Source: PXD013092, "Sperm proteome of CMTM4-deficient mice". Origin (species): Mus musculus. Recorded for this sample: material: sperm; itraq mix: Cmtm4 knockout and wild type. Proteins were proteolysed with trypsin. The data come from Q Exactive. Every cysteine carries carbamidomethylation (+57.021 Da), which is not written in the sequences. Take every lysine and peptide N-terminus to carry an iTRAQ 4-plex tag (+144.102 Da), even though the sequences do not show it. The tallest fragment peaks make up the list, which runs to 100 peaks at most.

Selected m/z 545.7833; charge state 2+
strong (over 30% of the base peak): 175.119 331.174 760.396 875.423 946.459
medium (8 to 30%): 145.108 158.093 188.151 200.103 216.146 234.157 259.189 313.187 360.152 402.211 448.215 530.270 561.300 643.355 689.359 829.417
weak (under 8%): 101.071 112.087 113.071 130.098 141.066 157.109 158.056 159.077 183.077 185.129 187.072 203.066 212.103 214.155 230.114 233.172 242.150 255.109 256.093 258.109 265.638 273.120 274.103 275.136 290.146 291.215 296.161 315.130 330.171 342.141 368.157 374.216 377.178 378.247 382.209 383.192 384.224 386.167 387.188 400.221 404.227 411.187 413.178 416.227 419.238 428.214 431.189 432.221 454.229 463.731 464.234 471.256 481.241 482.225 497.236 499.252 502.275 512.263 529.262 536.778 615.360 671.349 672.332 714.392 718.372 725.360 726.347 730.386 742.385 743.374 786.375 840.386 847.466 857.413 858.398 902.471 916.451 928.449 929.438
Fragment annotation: y1 (175.119), y2 (290.146), y3 (377.178), y4 (448.215), y5 (561.300), y6 (689.359), y7 (760.396), y8 (875.423), b1 (216.146), b2 (331.174), b3 (402.211), b4 (530.270), b5 (643.355), b6 (714.392), b8 (916.451), y1-H2O (157.109), y1-NH3 (158.093), y2-NH3 (273.120), y3-NH3 (360.152), y4-NH3 (431.189), y6-H2O (671.349), y6-NH3 (672.332), y7-H2O (742.385), y7-NH3 (743.374), y8-H2O (857.413), y8-NH3 (858.398), b4-H2O (512.263), a1 (188.151), a3 (374.216), a4 (502.275), a5 (615.360), precursor-H2O^2+ (536.778), int. AS-H2O (141.066), int. AS (159.077), int. LA (185.129), int. N(+0.98)A (187.072), int. AQ (200.103), int. SD (203.066), int. QL-CO (214.155), int. QL (242.150), int. ASD-H2O (256.093), int. ASD (274.103), int. AQL (313.187), int. N(+0.98)AQ (315.130), int. AQLA (384.224), int. LASD (387.188), int. QLAS (400.221), int. N(+0.98)AQL (428.214), imm. Q (101.071), imm. R-NH3 (112.087), whole tag (145.108)
Putative peptide: AN(+0.98)AQLASDR [99%]
Formula: C41[13C]3H75N14[15N]O17
Precursor error: -1.5 ppm
Share of listed intensity explained: 74%
Bonds covered: 8 of 8
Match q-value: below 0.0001
Protein: Tektin-3 (Tekt3, Q6X6Z7)
Location: 240-248
Organism: Mus musculus
Measured neutral mass: 1089.552 Da
Order not shown by the fragments: none